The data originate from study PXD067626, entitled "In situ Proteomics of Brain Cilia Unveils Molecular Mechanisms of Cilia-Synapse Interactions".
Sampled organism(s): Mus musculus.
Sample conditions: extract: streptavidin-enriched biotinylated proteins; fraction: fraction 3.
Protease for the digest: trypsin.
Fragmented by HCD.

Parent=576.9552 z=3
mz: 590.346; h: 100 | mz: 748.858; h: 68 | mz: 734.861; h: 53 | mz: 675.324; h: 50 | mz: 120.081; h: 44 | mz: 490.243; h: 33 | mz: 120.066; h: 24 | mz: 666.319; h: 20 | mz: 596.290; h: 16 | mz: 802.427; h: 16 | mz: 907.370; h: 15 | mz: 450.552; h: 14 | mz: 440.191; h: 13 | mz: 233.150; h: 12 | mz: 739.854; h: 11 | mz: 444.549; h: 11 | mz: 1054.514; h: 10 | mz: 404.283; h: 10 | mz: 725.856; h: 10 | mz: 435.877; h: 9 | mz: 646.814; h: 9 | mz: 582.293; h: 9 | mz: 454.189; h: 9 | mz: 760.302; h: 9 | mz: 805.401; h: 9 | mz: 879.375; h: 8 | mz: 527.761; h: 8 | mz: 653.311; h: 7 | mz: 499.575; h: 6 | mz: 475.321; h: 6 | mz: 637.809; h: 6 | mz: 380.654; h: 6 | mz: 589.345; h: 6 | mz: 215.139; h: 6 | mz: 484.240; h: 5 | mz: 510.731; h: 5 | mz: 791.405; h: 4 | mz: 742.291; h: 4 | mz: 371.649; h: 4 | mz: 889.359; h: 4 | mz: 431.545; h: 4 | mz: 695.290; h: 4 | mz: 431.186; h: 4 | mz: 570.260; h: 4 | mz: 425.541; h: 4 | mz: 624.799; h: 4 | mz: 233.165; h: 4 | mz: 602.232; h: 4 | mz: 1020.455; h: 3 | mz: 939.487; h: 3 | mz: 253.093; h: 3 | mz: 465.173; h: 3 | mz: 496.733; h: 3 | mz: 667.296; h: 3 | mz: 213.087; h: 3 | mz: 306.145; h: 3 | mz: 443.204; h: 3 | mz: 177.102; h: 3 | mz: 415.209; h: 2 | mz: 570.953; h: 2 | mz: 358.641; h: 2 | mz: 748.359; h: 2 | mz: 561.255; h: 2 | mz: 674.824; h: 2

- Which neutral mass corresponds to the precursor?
  1727.844 Da, which is the difference m/z − 1.00728 multiplied by 3.

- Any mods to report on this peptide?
  Yes, this peptide has a TMTpro tag on the N-terminus.

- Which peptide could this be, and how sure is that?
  {"[TMTpro]-VADPDHDHTGFLT": 0.99}

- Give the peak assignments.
  120.066,y1
120.081,imm F
213.087,internal DP
215.139,y2-H2O
233.150,y2
253.093,internal DH
306.145,internal TGF
404.283,b1
443.204,internal HTGF
465.173,internal DPDH
475.321,b2
527.761,b7++
561.255,y10-H2O++
570.260,y10++
570.953,p-H2O+++
590.346,b3
596.290,b8++
602.232,internal PDHDH
637.809,b9-H2O++
646.814,b9++
666.319,b10-H2O++
675.324,b10++
739.854,b11-H2O++
748.858,b11++
802.427,b5
805.401,b12++
939.487,b6
1054.514,b7

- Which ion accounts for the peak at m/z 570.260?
  Peak m/z 570.260 -> y10++: the last 10 residues (PDHDHTGFLT), charge 2+.

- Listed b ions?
  b1, b2, b3, b5, b6, b7, b8, b9, b10, b11 and b12.

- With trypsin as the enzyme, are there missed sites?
  Zero missed sites.